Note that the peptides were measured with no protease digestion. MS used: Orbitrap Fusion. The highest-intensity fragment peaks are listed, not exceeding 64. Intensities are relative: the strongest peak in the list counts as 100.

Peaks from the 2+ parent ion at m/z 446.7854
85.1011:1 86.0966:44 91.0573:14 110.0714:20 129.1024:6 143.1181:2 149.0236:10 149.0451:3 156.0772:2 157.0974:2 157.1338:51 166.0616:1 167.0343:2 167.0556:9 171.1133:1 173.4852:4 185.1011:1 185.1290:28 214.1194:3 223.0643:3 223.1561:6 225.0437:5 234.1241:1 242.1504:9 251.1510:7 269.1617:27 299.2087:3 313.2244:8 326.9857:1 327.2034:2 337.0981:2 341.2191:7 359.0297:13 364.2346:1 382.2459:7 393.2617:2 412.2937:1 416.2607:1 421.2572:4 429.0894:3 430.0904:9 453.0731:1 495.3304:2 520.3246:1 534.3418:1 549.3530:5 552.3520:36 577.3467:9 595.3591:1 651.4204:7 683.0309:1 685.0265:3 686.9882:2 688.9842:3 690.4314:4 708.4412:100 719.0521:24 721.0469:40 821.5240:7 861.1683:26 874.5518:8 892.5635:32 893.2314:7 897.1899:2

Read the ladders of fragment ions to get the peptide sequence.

The precursor m/z of 446.7854 at charge 2+ translates to a neutral mass of 891.556 Da.

Starting from water plus a proton (19.018), the y series reads from the C-terminus:
y2 269.1617: +250.1439 = possibly H + L/I (order not shown)
y3 382.2459: +113.0842 = L/I
y4 495.3304: +113.0845 = L/I
y5 552.3520: +57.0216 = G
y6 651.4204: +99.0684 = V
y7 708.4412: +57.0208 = G
y8 821.5240: +113.0828 = L/I
MH+ - last y ion: 71.04 = A

Take a proton (1.007) as the start and read the b series from the N-terminus:
b2 185.1290: +184.1217 = possibly A + L/I (order not shown)
b3 242.1504: +57.0214 = G
b4 341.2191: +99.0687 = V

That gives ALGVGLL[250.1439 Da]; these steps do not settle the rest. Read L as L or I.

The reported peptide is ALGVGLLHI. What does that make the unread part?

- HI: calculated 250.143, observed 250.1439
The whole peptide comes to 891.554 Da, against 891.556 measured.

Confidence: very high
Fragment annotation: 708.4412 y7; 157.1338 a2; 86.0966 imm. L/I; 552.3520 y5; 892.5635 precursor; 185.1290 b2; 269.1617 y2; 110.0714 imm. H; 242.1504 b3; 313.2244 a4; 341.2191 b4; 651.4204 y6; 382.2459 y3; 821.5240 y8; 251.1510 y2-H2O; 129.1024 int. GV-CO; 421.2572 int. GLLH; 214.1194 int. GVG; 157.0974 int. GV; 327.2034 int. LGVG; 495.3304 y4; 143.1181 int. LG-CO; 171.1133 int. LG; 364.2346 y3-H2O